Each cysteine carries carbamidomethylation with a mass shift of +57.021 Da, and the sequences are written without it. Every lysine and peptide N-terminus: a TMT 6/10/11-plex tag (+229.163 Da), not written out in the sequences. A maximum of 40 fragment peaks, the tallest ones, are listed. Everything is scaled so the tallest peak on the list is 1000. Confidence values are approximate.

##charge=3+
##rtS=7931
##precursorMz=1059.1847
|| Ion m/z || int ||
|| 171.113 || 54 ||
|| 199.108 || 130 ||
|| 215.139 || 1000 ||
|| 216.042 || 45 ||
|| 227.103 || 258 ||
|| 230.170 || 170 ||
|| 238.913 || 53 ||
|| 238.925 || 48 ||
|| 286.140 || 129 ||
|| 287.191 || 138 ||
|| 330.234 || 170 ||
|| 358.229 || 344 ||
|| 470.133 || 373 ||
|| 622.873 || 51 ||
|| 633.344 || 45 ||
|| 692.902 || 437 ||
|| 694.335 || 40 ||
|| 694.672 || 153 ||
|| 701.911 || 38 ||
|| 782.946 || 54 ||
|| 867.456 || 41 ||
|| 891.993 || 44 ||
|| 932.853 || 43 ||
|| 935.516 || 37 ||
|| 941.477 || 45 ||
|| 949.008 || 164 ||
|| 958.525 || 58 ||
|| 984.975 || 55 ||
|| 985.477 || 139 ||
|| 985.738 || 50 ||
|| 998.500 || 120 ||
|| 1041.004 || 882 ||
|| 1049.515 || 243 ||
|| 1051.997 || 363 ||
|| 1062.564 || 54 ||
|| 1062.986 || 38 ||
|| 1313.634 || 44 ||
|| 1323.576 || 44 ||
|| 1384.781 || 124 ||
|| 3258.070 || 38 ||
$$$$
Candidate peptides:
* GAPPSTFKGT(ph)PTAENPEY(ph)LGLDVPV - highly likely
Mods: phosphorylation on T10 and phosphorylation on Y18
Theoretical neutral mass: 3174.5333 Da
Share of listed intensity explained: 51%
Cleavages seen: 4 of 24
Residues whose order the peaks leave open: P3-K8, G9-V23, P24-V25
Explained peaks: 215.139 y2; 216.042 imm Y(ph); 230.170 cleaved tag; 286.140 int(PST); 287.191 b1; 330.234 a2; 358.229 b2; 470.133 int(PEY(ph)); 622.873 b8++; 692.902 b10-H3PO4++; 867.456 b13-H2O++; 891.993 b14-H3PO4++; 949.008 b15-H3PO4++; 1384.781 b10-H3PO4

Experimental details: Biological source: Homo sapiens. The sample: material: epithelial cells; health: HER2-positive breast cancer; extract: phosphotyrosine immunoprecipitation and IMAC phosphopeptide enrichment. Digestion enzyme: trypsin. For these measurements the instrument was Q Exactive and fragmentation was done by HCD.